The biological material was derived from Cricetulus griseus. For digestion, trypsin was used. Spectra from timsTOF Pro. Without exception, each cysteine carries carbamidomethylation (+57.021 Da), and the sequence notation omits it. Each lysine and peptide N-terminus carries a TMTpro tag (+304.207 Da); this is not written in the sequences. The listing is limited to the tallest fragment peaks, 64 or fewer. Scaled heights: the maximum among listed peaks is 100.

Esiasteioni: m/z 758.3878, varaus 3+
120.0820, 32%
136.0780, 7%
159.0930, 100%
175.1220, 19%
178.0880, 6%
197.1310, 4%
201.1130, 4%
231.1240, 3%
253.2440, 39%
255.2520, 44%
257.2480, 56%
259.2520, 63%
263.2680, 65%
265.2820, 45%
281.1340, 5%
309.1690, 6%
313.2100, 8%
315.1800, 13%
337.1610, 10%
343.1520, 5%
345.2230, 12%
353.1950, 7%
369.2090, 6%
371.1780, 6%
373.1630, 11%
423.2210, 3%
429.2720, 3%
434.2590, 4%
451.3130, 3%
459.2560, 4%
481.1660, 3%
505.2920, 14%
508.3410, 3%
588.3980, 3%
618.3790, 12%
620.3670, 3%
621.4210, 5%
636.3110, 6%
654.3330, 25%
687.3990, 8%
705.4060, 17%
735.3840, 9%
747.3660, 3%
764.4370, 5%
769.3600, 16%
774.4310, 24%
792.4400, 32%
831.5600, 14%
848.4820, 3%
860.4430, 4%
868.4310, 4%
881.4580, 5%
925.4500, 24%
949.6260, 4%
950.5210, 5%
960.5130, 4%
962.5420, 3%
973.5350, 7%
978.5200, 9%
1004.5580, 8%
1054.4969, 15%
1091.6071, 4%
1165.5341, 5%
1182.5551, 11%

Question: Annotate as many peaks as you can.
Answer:
175.1220: y(1)
654.3330: y(5)
769.3600: y(6)
868.4310: y(7)
925.4500: y(8)
1054.4969: y(9)
1182.5551: y(10)
434.2590: b(1)
505.2920: b(2)
618.3790: b(3)
705.4060: b(4)
792.4400: b(5)
978.5200: b(6)
1091.6071: b(7)
1165.5341: y(10)-NH3
687.3990: b(4)-H2O
774.4310: b(5)-H2O
960.5130: b(6)-H2O
950.5210: a(6)
120.0820: imm(F)
159.0930: imm(W)

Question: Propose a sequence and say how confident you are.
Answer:
1. EALSSWLQEGVDGFQFR, probability 0.99

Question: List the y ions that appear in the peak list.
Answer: y1, y5, y6, y7, y8, y9 and y10.

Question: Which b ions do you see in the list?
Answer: b1, b2, b3, b4, b5, b6 and b7.

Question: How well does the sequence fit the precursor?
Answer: The deviation from the calculated m/z of 758.3889 is -1.5 ppm.